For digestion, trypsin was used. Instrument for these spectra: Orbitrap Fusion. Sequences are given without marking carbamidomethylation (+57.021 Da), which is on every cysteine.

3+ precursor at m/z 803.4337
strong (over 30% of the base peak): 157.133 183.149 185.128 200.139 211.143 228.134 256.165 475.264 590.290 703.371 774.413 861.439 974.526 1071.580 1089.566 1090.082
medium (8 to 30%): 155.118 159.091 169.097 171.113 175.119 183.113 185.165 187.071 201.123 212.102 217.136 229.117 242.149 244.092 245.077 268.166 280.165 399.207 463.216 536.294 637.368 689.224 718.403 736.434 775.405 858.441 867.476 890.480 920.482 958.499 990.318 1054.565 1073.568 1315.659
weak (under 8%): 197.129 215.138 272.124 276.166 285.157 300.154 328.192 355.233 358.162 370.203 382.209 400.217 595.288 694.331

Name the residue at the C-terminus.
Arginine (R)

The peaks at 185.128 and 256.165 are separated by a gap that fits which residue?
It works out to 71.037, which fits alanine (A) (residue mass 71.037).

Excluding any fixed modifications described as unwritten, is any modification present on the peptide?
No, none to report.

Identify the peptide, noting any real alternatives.
ALAVNPAVMLLDEPLSALDAQTR
ID confidence: 0.99

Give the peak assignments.
y1 = 175.119, y2 = 276.166, y4 = 475.264, y5 = 590.290, y6 = 703.371, y7 = 774.413, y8 = 861.439, y9 = 974.526, y10 = 1071.580, y10^2 = 536.294, y12 = 1315.659, b2 = 185.128, b3 = 256.165, b4 = 355.233, b7 = 637.368, b8 = 736.434, b9 = 867.476, y10-NH3 = 1054.565, a2 = 157.133, int(PA) = 169.097, int(AV) = 171.113, int(LS-H2O) = 183.113, int(PL-CO) = 183.149, int(DA) = 187.071, int(LS) = 201.123, int(PL) = 211.143, int(NP) = 212.102, int(LD) = 229.117, int(DE) = 245.077, int(PAV) = 268.166, int(AVN) = 285.157, int(ALD) = 300.154, int(LDE) = 358.162, int(AVNP) = 382.209, int(PAVM) = 399.207

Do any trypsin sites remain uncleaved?
No missed sites.